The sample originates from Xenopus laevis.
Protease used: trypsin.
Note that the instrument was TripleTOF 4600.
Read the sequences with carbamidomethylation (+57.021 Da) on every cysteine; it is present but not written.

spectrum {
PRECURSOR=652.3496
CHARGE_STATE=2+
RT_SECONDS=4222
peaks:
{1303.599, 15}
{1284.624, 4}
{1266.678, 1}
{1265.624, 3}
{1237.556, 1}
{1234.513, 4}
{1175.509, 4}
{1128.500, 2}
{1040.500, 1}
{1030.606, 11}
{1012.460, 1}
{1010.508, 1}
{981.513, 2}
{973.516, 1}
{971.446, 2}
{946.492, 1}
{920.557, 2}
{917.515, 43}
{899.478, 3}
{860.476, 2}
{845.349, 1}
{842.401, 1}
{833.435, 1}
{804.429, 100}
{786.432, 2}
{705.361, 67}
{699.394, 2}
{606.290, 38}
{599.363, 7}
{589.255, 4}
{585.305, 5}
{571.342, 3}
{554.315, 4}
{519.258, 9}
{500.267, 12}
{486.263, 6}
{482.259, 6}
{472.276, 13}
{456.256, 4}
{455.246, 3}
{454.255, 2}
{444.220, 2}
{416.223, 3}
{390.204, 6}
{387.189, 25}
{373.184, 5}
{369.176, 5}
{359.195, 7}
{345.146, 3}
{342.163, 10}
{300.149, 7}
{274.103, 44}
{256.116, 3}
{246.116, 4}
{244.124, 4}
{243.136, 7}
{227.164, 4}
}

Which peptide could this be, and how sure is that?
1) SGELIVVSEQSR | very high

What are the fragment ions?
- y3, 390.204
- y4, 519.258
- y5, 606.290
- y6, 705.361
- y7, 804.429
- y8, 917.515
- y9, 1030.606
- b3, 274.103
- b4, 387.189
- b5, 500.267
- y3-NH3, 373.184
- y5-NH3, 589.255
- y7-H2O, 786.432
- b4-H2O, 369.176
- b5-H2O, 482.259
- a4, 359.195
- EL internal, 243.136
- SEQ internal, 345.146

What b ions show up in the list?
b3, b4 and b5.